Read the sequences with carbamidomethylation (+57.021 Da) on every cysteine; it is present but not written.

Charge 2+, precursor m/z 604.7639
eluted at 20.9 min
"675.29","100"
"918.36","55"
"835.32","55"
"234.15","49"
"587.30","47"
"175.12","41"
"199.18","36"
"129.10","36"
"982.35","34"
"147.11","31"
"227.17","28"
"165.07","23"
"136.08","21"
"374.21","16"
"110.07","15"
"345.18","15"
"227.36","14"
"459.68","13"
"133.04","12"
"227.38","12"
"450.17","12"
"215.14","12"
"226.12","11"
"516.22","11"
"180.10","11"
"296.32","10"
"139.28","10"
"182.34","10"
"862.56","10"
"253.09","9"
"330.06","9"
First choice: IIM[+15.9949]CPQCDR
Estimated confidence: confident, 99%
Other possibilities: none close
Calculated monoisotopic mass: 1207.5148 Da; Share of listed intensity explained: 53%; Bond coverage: 5 of 8; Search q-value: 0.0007; Source protein: Anoctamin-6 (ANO6, Q4KMQ2); Species: Homo sapiens; Neutral mass: 1207.513 Da; Order taken from the database: P5-Q6, C7-D8
Identified fragments: 175.12 -> y1 +R | 450.17 -> y3 +CD | 675.29 -> y5 +PQ | 835.32 -> y6 +C | 982.35 -> y7 +M[+15.9949] | 227.17 -> b2 +II | 374.21 -> b3 +M[+15.9949] | 918.36 -> y7-CH4SO | 516.22 -> b4-H2O | 199.18 -> a2 | 226.12 -> int. PQ | 133.04 -> immonium C(cam)

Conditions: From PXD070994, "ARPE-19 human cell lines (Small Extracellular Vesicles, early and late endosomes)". Biological source: Homo sapiens. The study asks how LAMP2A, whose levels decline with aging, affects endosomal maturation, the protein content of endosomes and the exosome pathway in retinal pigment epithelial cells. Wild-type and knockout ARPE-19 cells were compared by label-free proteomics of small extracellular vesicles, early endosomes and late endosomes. Sample conditions: strain: ARPE-19; material: small extracellular vesicles. Digested with trypsin. Recorded on Q Exactive HF.